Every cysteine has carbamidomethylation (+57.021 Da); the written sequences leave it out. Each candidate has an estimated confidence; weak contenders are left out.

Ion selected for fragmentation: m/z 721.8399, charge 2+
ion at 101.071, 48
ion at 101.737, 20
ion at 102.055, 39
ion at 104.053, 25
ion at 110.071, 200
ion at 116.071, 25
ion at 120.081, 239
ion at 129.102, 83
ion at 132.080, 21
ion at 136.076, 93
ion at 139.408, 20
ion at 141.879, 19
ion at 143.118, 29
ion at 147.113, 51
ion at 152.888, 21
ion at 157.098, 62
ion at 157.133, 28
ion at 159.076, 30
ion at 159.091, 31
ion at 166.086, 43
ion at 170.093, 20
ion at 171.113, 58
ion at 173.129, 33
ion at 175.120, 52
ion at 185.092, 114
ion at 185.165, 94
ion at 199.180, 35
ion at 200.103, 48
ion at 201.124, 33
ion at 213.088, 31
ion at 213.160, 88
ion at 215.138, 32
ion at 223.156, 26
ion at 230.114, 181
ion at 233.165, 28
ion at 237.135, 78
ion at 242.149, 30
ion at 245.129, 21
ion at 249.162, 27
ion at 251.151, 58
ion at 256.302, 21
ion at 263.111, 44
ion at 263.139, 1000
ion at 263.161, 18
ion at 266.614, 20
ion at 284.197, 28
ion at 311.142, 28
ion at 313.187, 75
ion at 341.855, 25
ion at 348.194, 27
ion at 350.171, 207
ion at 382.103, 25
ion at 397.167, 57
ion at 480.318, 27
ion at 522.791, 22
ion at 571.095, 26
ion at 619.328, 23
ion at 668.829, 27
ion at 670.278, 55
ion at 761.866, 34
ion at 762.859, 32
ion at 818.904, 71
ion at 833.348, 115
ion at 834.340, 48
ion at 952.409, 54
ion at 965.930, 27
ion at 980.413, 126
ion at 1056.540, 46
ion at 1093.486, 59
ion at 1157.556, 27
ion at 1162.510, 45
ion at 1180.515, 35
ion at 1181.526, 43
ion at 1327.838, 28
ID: VHCCLYFISPF [firm]
Modifications: only the fixed ones; Chemical formula: C68H95N15O16S2; Error: +9.0 ppm; Neutral mass: 1441.665 Da
What each peak is: 166.09 [y1], 263.14 [y2], 350.17 [y3], 237.14 [b2], 397.17 [b3], 670.28 [b5], 833.35 [b6], 980.41 [b7], 1093.49 [b8], 1180.52 [b9], 245.13 [y2-H2O], 1162.51 [b9-H2O], 157.10 [int SP-CO], 173.13 [int IS-CO], 185.09 [int SP], 201.12 [int IS], 348.19 [int FIS], 110.07 [imm H], 120.08 [imm F], 136.08 [imm Y], 1181.53 [b9 13C]

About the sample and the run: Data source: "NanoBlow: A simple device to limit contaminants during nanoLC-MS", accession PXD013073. Sample organism: Mus musculus. Sample details: material: brain tryptic digest; dose: 100 ng peptide injected. Protein digestion was performed with trypsin. Spectra from Q Exactive, fragmentation method HCD.